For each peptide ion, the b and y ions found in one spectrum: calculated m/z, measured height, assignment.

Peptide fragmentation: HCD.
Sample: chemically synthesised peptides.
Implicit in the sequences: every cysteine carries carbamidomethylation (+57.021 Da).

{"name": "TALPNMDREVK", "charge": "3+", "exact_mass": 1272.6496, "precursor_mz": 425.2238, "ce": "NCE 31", "Mz": [147.113, 173.092, 246.181, 286.176, 389.200, 446.221, 494.748, 531.325, 551.290, 586.808, 646.352, 777.392, 891.435, 988.488], "height": [0.10, 0.29, 0.09, 0.02, 0.01, 0.06, 1.00, 0.06, 0.18, 0.02, 0.04, 0.13, 0.22, 0.10], "ion": ["y1", "b2", "y2", "b3", "y6²⁺", "y7²⁺", "y8²⁺", "y4", "y9²⁺", "y10²⁺", "y5", "y6", "y7", "y8"]}

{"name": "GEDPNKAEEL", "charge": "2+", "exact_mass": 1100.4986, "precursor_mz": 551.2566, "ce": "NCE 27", "Mz": [132.102, 187.071, 261.145, 302.098, 356.667, 390.187, 399.151, 400.711, 421.188, 458.225, 461.224, 485.709, 513.194, 589.319, 641.289, 703.362, 712.326, 800.415, 841.369, 915.442, 970.411], "height": [0.81, 1.00, 0.23, 0.70, 0.02, 0.04, 0.03, 0.72, 0.12, 0.37, 0.04, 0.16, 0.04, 0.07, 0.09, 0.11, 0.22, 0.99, 0.92, 0.51, 0.83], "ion": ["y1", "b2", "y2", "b3", "b7²⁺", "y3", "b4", "y7²⁺", "b8²⁺", "y8²⁺", "y4", "b9²⁺", "b5", "y5", "b6", "y6", "b7", "y7", "b8", "y8", "b9"]}

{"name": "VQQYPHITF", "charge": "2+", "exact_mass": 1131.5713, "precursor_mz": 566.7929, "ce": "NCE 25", "Mz": [166.086, 228.134, 267.134, 356.193, 377.188, 433.730, 453.229, 484.253, 517.259, 519.256, 614.330, 753.368, 777.393, 866.452, 905.452, 967.500, 1033.510], "height": [0.64, 1.00, 0.30, 0.26, 0.04, 0.08, 0.04, 0.19, 0.36, 0.11, 0.57, 0.07, 0.40, 0.12, 1.00, 0.08, 0.04], "ion": ["y1", "b2", "y2", "b3", "b6²⁺", "b7²⁺", "y7²⁺", "b8²⁺", "y8²⁺", "b4", "y5", "b6", "y6", "b7", "y7", "b8", "y8"]}